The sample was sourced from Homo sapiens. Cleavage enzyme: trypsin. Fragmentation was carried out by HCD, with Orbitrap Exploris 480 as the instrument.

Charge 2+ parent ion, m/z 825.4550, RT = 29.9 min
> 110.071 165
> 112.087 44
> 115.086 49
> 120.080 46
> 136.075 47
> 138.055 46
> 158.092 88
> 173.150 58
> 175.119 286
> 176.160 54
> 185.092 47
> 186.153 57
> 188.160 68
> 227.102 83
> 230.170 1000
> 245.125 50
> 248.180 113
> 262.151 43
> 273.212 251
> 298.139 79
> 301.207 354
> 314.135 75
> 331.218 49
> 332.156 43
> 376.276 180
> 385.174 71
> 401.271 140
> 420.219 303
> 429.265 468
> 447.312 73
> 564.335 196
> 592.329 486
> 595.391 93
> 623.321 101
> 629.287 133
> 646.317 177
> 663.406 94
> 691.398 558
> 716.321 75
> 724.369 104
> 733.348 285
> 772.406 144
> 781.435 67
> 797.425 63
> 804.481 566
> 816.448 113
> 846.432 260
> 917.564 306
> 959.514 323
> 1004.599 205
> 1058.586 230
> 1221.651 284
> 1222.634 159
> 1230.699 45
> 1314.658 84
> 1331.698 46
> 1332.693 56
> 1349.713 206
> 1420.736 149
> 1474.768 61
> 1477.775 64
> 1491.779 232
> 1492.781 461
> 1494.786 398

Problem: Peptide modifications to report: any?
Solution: Yes, specifically a TMT 6/10/11-plex tag on the N-terminus.

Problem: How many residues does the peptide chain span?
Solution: Its length is 13 residues.

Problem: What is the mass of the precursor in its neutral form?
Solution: 1648.895 Da, from (m/z − 1.00728) × 2.

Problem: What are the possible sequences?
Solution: [+229.1629]-AQYVLISPEASSR
Reliability: 99%

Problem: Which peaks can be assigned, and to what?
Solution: y1+ at 175.119; y2+ at 262.151; y4+ at 420.219; y6+ at 646.317; y7+ at 733.348; y8+ at 846.432; y9+ at 959.514; y10+ at 1058.586; y11+ at 1221.651; y12+ at 1349.713; b1+ at 301.207; b2+ at 429.265; b3+ at 592.329; b4+ at 691.398; b5+ at 804.481; b6+ at 917.564; b7+ at 1004.599; b9+ at 1230.699; y1-NH3+ at 158.092; y2-NH3+ at 245.125; y3-NH3+ at 332.156; y6-NH3+ at 629.287; y7-NH3+ at 716.321; y12-H2O+ at 1331.698; a1+ at 273.212; a2+ at 401.271; a3+ at 564.335; a4+ at 663.406; parent-H2O++ at 816.448; int SP at 185.092; int PE at 227.102; int PEA at 298.139; int SPE at 314.135; int SPEA at 385.174; imm R-NH3 at 112.087; imm Y at 136.075; cleaved tag at 230.170; y12-H2O+ isotope at 1332.693

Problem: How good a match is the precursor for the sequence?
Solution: The theoretical m/z is 825.4566, which gives an error of -2.0 ppm.

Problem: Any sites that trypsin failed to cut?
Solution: None present.